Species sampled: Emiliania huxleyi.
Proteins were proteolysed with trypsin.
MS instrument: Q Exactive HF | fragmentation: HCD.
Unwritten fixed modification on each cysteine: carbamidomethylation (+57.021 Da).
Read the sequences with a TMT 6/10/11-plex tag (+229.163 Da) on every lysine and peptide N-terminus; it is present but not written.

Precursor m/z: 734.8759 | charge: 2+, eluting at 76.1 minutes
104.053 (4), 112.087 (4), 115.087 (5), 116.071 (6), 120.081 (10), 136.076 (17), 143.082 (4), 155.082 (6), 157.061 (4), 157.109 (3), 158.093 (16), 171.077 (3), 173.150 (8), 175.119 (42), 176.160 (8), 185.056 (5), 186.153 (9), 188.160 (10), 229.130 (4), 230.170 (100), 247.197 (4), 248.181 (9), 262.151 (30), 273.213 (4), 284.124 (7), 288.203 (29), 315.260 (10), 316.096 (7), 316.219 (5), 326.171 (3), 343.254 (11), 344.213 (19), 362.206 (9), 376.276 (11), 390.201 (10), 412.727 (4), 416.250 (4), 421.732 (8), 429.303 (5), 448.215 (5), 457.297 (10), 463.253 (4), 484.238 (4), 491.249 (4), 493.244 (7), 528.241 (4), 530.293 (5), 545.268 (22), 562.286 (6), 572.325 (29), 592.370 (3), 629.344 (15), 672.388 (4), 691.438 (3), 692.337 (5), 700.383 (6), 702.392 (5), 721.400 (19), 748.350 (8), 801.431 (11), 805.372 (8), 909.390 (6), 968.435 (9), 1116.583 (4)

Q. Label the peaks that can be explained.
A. 112.087 (imm. R-NH3) | 136.076 (imm. Y) | 157.109 (y1-H2O) | 158.093 (y1-NH3) | 175.119 (y1) | 229.130 (y2-NH3) | 230.170 (tag ion) | 362.206 (a1) | 390.201 (b1) | 463.253 (a2) | 491.249 (b2) | 562.286 (b3) | 721.400 (y7) | 748.350 (b5) | 805.372 (b6) | 968.435 (b7)

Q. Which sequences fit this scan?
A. CTAADGYLAAAR (prob. 99%)